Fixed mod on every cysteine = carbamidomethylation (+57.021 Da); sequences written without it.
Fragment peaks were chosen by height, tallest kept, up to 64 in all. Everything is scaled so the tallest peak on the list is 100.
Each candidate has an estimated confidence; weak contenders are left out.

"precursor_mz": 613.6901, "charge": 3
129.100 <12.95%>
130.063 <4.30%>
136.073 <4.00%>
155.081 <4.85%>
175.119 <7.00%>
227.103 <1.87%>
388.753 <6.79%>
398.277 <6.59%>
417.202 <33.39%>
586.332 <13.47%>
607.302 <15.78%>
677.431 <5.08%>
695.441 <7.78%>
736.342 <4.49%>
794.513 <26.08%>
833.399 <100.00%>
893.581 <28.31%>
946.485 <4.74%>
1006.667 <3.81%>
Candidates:
* KLGVPVTVVIPETTTER	0.99
PTMs: none
Chemical formula: C82H143N21O26
Theoretical neutral mass: 1838.0513 Da
Matched intensity: 86%
Ion assignments:
  175.119 y1
  227.103 int. PE
  388.753 b8-18^2
  398.277 b4
  417.202 y7^2
  607.302 y5
  677.431 b7-18
  695.441 b7
  736.342 y6
  794.513 b8
  833.399 y7
  893.581 b9
  946.485 y8
  1006.667 b10

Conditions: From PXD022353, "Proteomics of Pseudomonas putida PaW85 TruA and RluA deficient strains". Taxonomy: Pseudomonas putida KT2440. Experimental condition: strain: PaW85 (KT2440 isogenic); material: whole cells; genotype: wild type; medium: M9 glucose + casamino acids; time: mid-log phase. Proteolytic enzyme: trypsin. Data were collected on LTQ Orbitrap XL.